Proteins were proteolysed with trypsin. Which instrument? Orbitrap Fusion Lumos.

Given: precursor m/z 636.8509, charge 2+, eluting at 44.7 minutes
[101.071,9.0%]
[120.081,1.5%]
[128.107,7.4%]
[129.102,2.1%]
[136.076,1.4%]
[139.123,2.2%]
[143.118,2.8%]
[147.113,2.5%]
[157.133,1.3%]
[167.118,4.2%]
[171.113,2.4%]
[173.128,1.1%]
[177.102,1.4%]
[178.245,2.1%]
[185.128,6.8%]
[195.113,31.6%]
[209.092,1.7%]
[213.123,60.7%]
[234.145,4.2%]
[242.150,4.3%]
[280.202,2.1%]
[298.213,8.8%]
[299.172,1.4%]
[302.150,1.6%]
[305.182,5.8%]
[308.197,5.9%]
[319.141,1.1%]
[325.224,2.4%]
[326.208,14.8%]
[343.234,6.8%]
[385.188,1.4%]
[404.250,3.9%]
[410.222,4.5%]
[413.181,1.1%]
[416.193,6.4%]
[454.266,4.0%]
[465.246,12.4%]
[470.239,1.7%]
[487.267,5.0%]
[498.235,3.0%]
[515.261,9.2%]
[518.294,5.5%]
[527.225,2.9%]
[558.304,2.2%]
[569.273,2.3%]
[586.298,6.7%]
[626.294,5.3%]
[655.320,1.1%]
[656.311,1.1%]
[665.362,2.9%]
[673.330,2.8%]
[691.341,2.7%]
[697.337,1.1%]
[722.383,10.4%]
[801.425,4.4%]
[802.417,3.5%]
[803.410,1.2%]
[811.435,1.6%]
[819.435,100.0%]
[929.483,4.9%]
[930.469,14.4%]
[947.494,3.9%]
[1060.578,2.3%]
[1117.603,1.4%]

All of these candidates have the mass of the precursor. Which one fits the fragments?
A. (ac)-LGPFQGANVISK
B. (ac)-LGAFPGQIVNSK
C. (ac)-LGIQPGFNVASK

Pick C, (ac)-LGIQPGFNVASK.

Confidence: 85%
Ion assignments:
147.113  y1
234.145  y2
305.182  y3
404.250  y4
518.294  y5
665.362  y6
722.383  y7
819.435  y8
410.222  y8 2+
947.494  y9
1060.578  y10
1117.603  y11
213.123  b2
326.208  b3
454.266  b4
129.102  y1-H2O
801.425  y8-H2O
802.417  y8-NH3
929.483  y9-H2O
930.469  y9-NH3
465.246  y9-H2O 2+
195.113  b2-H2O
308.197  b3-H2O
128.107  a1
185.128  a2
298.213  a3
143.118  internal-GI-CO
171.113  internal-GI
242.150  internal-IQ
299.172  internal-GIQ
302.150  internal-PGF
319.141  internal-GFN
416.193  internal-PGFN
515.261  internal-PGFNV
586.298  internal-PGFNVA
101.071  imm. Q
120.081  imm. F